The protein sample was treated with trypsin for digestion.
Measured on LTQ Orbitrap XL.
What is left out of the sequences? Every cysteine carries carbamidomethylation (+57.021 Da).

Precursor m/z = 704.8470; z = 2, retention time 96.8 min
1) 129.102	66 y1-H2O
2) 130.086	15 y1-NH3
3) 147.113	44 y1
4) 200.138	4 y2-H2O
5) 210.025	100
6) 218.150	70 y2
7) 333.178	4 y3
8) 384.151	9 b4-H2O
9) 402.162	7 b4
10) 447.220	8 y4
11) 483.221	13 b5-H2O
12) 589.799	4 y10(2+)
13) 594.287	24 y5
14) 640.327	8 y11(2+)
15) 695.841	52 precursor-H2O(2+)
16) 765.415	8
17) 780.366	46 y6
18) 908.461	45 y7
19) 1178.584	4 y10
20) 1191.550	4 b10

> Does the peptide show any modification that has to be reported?
The answer is no.

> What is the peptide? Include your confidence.
ETGNVKWFNDAK, probability 99%